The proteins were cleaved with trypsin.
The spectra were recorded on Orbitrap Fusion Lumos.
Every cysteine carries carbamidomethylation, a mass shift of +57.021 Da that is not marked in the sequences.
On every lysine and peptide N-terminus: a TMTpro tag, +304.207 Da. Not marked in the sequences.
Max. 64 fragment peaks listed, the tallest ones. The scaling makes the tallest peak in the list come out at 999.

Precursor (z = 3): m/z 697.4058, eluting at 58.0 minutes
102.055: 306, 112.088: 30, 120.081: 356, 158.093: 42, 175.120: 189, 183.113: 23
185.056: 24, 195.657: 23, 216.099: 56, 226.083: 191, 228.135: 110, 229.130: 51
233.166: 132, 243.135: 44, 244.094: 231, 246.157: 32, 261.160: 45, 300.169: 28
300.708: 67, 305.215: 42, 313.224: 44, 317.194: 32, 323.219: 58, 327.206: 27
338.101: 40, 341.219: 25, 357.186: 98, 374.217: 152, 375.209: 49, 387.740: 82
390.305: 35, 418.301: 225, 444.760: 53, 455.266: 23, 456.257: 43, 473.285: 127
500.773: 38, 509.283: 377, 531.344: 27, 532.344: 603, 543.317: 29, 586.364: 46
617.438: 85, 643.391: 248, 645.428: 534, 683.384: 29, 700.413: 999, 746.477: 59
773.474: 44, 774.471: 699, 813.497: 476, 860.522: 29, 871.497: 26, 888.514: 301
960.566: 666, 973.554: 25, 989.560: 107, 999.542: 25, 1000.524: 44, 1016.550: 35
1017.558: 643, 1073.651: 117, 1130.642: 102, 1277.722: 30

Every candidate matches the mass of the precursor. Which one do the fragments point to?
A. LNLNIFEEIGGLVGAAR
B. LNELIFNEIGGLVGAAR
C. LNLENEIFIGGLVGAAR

It is C, LNLENEIFIGGLVGAAR. Matches (b and y ions) = 13 for A, 13 for B and 19 for C.

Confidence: 0.99
Peak assignments: 102.055 is imm E | 112.088 is imm R-NH3 | 120.081 is imm F | 158.093 is y1-NH3 | 175.120 is y1 | 216.099 is internal EN-CO | 226.083 is internal EN-H2O | 228.135 is internal NL | 229.130 is y2-NH3 | 233.166 is internal IF-CO | 243.135 is internal LE | 244.094 is internal EN | 246.157 is y2 | 261.160 is internal IF | 300.169 is y3-NH3 | 305.215 is tag ion | 317.194 is y3 | 327.206 is internal GGLV | 341.219 is internal IGGL | 357.186 is y4-NH3 | 374.217 is y4 | 390.305 is a1 | 418.301 is b1 | 456.257 is y5-NH3 | 473.285 is y5 | 532.344 is b2 | 586.364 is y6 | 617.438 is a3 | 643.391 is y7 | 645.428 is b3 | 683.384 is y8-NH3 | 700.413 is y8 | 746.477 is a4 | 774.471 is b4 | 813.497 is y9 | 860.522 is a5 | 888.514 is b5 | 960.566 is y10 | 989.560 is a6 | 999.542 is b6-H2O | 1000.524 is b6-NH3 | 1017.558 is b6 | 1073.651 is y11 | 1130.642 is b7 | 1277.722 is b8